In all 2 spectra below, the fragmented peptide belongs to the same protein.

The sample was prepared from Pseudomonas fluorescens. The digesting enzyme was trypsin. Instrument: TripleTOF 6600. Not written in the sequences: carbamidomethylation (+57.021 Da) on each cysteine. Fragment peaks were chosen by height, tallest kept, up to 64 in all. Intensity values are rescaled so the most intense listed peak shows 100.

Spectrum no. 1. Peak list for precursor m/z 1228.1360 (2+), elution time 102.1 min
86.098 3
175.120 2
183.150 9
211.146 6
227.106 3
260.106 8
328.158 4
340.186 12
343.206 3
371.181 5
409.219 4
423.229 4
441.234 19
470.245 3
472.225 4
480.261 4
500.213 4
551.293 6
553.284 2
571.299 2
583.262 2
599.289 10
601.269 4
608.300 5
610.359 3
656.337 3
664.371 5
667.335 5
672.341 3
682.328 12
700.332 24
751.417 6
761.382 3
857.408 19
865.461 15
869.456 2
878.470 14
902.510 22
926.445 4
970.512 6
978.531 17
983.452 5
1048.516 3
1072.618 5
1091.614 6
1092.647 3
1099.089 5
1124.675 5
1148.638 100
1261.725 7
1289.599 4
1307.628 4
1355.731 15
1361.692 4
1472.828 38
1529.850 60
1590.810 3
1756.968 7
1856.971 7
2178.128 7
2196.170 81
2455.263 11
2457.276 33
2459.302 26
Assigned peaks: y1 175.12, y3 409.22, y4 480.26, y5 551.29, y6 664.37, y7 751.42, y8 865.46, y9 978.53, y10 1091.61, y11 1148.64, y12 1261.73, y14 1472.83, y15 1529.85, y17 2+ 878.47, y18 1856.97, y21 2196.17, b2 260.11, b4 470.25, b5 599.29, b6 700.33, b8 926.45, b9 983.45, b12 1307.63, b15 1590.81, y17-H2O 2+ 869.46, y21-H2O 2178.13, b6-H2O 682.33, b12-H2O 1289.60, a6 672.34, p 2455.26, int PI-CO 183.15, int PI 211.15, int PIE 340.19, int PIET 441.23, int PEGPNI 608.30, imm. L/I 86.10
Leading candidate: VCPIETPEGPNIGLINSLAAYAR (confidence 0.99)

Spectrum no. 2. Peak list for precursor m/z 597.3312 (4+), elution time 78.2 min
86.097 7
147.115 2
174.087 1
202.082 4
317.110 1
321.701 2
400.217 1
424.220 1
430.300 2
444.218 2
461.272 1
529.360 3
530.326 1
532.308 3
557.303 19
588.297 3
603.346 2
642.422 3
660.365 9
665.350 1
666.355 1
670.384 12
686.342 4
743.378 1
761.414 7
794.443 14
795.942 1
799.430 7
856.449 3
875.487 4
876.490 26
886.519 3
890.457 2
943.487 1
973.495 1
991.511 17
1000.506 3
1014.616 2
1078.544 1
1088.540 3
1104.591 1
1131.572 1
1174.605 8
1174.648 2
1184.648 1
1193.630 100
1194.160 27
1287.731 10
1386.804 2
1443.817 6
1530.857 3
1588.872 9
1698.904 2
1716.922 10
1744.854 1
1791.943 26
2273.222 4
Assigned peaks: y1 147.12, y4 430.30, y8 886.52, y9 1014.62, y10 1174.65, y11 1287.73, y12 1386.80, y13 1443.82, y14 1530.86, y15 2+ 794.44, y16 1716.92, y21 2273.22, b5 557.30, b6 670.38, b7 799.43, b7 2+ 400.22, b8 856.45, b9 943.49, b10 1000.51, b16 1744.85, y16-H2O 1698.90, int GSG 202.08, int GRTE 444.22, imm. L/I 86.10
Leading candidate: IGRTEIEGSGVLCKEDIVAVLK (confidence 0.99)
Probable co-eluting peptide: SAALNMVITETGAATAAAK, charge 3, m/z 597.65; its peaks: y5 461.27, y6 532.31, y7 603.35, y8 660.37, y9 761.41, y10 890.46, y11 991.51, y12 1104.59, b11 1131.57

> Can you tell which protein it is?
DNA-directed RNA polymerase subunit beta (rpoB, Q3K5Y1).

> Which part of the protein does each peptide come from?
IGRTEIEGSGVLCKEDIVAVLK (414-435), VCPIETPEGPNIGLINSLAAYAR (563-585).

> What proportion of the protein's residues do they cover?
Covered residues: 45/1357 (3%).